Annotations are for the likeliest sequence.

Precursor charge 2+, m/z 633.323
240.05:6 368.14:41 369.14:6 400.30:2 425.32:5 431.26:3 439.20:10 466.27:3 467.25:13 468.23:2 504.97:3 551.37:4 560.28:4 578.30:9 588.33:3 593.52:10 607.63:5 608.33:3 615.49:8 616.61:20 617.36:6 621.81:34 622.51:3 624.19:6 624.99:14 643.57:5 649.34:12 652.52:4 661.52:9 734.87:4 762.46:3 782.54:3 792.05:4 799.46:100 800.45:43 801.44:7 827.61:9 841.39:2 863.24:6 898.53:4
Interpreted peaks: 425.32 = y3+ +HIR, 588.33 = y4+ +Y, 799.46 = y6+ +PN, 400.30 = y6++, 898.53 = y7+ +V, 578.30 = y9++ +QQ, 240.05 = b2+ +(pyro)-QQ, 368.14 = b3+ +Q, 467.25 = b4+ +V, 841.39 = b7+ +PNY, 439.20 = a4+, 369.14 = b3+ iso1, 468.23 = b4+ iso1, 800.45 = y6+ iso1
Top hit: (pyro)-QQQVPNYHIR
Conf.: firm, 99%
Molecular formula: C56H84N18O16; Calculated mass: 1264.6313 Da; Intensity explained: 56%; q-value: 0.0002; Neutral mass: 1264.631 Da; Residues whose order the peaks leave open: P5-N6, H8-R10

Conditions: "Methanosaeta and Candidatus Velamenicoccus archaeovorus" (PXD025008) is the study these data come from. Metaproteomics of a methanogenic limonene-degrading enrichment culture containing Methanosaeta and the Omnitrophica (OP3) epibiont Candidatus Velamenicoccus archaeovorus, to study its predatory metabolism. Two replicate cultures were split by differential centrifugation into three cell fractions (10kS cells, 100S aggregates, 100S cells), each separated by SDS-PAGE into 10 gel slices. Experimental condition: run type: fraction series; organism: Methanosaeta and Candidatus Velamenicoccus archaeovorus (enrichment culture); material: cells; medium: methanogenic medium with limonene as carbon source; extract: 10 000 S pellet (10kS cells); fraction: gel slice 01. Proteolytic enzyme: trypsin. Data were collected with CID fragmentation on LTQ Orbitrap Velos. Fragment tolerance: 0.5 m/z.